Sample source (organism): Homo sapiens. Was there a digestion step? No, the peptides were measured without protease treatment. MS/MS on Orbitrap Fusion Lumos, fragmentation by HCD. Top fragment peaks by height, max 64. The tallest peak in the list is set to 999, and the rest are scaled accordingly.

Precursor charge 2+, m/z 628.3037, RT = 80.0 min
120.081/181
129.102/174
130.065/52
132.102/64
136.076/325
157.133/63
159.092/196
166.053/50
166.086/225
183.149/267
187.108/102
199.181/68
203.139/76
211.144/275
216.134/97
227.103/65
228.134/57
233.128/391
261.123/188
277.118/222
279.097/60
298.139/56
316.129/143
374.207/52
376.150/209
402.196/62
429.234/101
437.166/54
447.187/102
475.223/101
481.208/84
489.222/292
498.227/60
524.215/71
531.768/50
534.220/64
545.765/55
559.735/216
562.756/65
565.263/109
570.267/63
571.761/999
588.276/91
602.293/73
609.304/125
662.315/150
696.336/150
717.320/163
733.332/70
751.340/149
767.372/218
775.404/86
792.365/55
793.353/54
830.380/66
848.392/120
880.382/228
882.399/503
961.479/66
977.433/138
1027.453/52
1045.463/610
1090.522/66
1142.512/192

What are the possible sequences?
LPYDASKWEF (near certain, 99%)

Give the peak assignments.
120.081,imm(F)
136.076,imm(Y)
159.092,imm(W)
166.086,y(1)
183.149,a(2)
211.144,b(2)
216.134,internal-SK
233.128,internal-PY-CO
261.123,internal-PY
277.118,y(2)-H2O
279.097,internal-YD
316.129,internal-WE
374.207,b(3)
376.150,internal-PYD
402.196,internal-DASK
437.166,internal-YDAS
447.187,internal-PYDA
481.208,y(3)
534.220,internal-PYDAS
545.765,b(9) 2+
562.756,y(9)-H2O 2+
571.761,y(9) 2+
609.304,y(4)
662.315,internal-PYDASK
696.336,y(5)
767.372,y(6)
775.404,b(7)
882.399,y(7)
961.479,b(8)
1027.453,y(8)-H2O
1045.463,y(8)
1090.522,b(9)
1142.512,y(9)

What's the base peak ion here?
The peak at m/z 571.761 belongs to y(9) 2+, i.e. the last 9 residues (PYDASKWEF), charge 2+.

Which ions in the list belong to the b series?
b2, b3, b7, b8 and b9.

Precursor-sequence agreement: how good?
The calculated m/z comes out at 628.3033, for an error of +0.6 ppm.

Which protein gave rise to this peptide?
Vascular endothelial growth factor receptor 1 (FLT1, P17948), residues 813 to 822; number of other genes with the same peptide: 1.